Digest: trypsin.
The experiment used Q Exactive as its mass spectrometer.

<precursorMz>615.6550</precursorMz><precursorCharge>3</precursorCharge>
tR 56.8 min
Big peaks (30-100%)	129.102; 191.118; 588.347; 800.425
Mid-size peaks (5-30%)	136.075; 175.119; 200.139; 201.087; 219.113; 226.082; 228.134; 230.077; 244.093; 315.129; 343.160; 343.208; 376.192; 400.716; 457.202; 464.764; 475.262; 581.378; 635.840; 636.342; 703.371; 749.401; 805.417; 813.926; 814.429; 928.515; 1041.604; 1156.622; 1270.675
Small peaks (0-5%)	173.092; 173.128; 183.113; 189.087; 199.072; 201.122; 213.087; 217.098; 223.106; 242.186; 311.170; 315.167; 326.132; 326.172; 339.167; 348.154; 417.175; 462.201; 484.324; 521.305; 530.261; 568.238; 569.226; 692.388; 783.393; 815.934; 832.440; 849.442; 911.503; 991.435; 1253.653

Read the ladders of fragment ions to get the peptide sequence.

Precursor m/z 615.6550 at 3+ works out to 1843.943 Da neutral mass.

In the y series, reading runs from the C-terminus and begins at water plus a proton (19.018):
y1 175.119: +156.101 = R
y3 376.192: +201.073 = a gap that could be N + S
y4 475.262: +99.070 = V
y5 588.347: +113.085 = L/I
y6 703.371: +115.024 = D
y7 800.425: +97.054 = P
y8 928.515: +128.090 = K
y9 1041.604: +113.089 = L/I
y10 1156.622: +115.018 = D
y11 1270.675: +114.053 = N
Spacing between the final y ion and MH+: 574.28 = an unassigned stretch

From the N-terminus, the b series, with one proton (1.007) as its origin:
b2 219.113: +218.106 = a gap that could be A + F
b3 348.154: +129.041 = E
b4 462.201: +114.047 = N

b 462.201 plus y 1270.675 differs from the neutral mass plus two protons by 113.08 = L/I

Reading, N- to C-terminus: <gap 218.106>ENLNDLKPDLV<gap 201.073>R (unresolved stretches are given as masses). Leu and Ile weigh the same, so both are written L.

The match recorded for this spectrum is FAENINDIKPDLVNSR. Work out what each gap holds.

Gap 218.106 -> FA (218.106)
Gap 201.073 -> NS (201.075)
Total: 1843.943 Da calculated, 1843.943 Da from the precursor.

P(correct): 0.99
Peak identities:
173.092  internal AE-CO
175.119  y1
191.118  a2
200.139  internal NI-CO
201.087  internal AE
213.087  internal PD
219.113  b2
226.082  internal EN-H2O
228.134  internal NI
230.077  internal ND
242.186  internal IK
244.093  internal EN
315.129  internal AEN
326.172  internal PDL
343.160  internal IND
348.154  b3
376.192  y3
400.716  y7++
457.202  internal NIND
462.201  b4
464.764  y8++
475.262  y4
521.305  y9++
588.347  y5
635.840  y11++
636.342  y11++ isotope
692.388  y12++
703.371  y6
749.401  y13++
783.393  y7-NH3
800.425  y7
805.417  y14-NH3++
813.926  y14++
814.429  y14++ isotope
849.442  y15++
911.503  y8-NH3
928.515  y8
1041.604  y9
1156.622  y10
1253.653  y11-NH3
1270.675  y11